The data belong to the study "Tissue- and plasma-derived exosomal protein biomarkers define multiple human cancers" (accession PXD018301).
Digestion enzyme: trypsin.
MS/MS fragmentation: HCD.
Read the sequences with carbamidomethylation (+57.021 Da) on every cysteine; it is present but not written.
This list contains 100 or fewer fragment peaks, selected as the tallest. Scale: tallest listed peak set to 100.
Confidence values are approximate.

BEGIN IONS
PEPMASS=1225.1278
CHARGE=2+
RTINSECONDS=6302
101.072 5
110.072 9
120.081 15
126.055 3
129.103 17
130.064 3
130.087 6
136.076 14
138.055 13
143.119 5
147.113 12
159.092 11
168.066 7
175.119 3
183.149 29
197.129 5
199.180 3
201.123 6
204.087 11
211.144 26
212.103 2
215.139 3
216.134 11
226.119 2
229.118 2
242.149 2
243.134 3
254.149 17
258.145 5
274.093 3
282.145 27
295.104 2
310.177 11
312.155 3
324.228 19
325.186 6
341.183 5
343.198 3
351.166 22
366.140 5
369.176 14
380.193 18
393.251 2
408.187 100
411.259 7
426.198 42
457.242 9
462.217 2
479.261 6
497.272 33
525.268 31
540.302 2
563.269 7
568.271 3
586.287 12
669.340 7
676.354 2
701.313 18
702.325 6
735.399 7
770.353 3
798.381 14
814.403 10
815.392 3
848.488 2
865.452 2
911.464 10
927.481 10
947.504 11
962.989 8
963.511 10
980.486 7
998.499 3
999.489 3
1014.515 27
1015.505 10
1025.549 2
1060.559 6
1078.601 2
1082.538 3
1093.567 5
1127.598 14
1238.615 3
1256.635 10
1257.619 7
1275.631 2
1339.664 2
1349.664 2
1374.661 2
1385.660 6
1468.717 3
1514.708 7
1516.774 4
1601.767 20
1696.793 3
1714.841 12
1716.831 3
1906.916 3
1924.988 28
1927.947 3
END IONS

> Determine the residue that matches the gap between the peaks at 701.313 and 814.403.
The residue matching the gap of 113.090 is leucine or isoleucine (L/I), residue mass 113.084.

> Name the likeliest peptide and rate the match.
{"[-17.0265]-QGLSGVPILSEEELSLLDEFYK": "99%"}

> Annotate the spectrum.
101.072 imm. Q
120.081 imm. F
129.103 y1-18
130.087 y1-17
136.076 imm. Y
147.113 y1
183.149 int(PI-28)
197.129 int(VP)
201.123 int(LS)
211.144 int(PI)
215.139 int(EL-28)
229.118 int(LD)
243.134 int(EL)
254.149 a3
258.145 int(GLS)
282.145 b3
310.177 y2
324.228 int(PIL)
341.183 a4
351.166 b4-18
369.176 b4
408.187 b5-18
411.259 int(PILS)
426.198 b5
457.242 y3
497.272 a6
525.268 b6
540.302 int(PILSE)
568.271 y4-18
586.287 y4
669.340 int(PILSEE)
701.313 y5
735.399 b8
814.403 y6
848.488 b9
927.481 y7
962.989 y16^2
1014.515 y8
1127.598 y9
1238.615 y10-18
1256.635 y10
1514.708 y12
1601.767 y13
1714.841 y14
1924.988 y16

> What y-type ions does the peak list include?
y1, y2, y3, y4, y5, y6, y7, y8, y9, y10, y12, y13, y14 and y16.

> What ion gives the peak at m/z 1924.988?
m/z: 1924.988 | Ion: y16 | Description: the last 16 residues (PILSEEELSLLDEFYK), charge 1+

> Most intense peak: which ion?
The signal at m/z 408.187 corresponds to b5-18, namely the first 5 residues (QGLSG), charge 1+ after loss of water.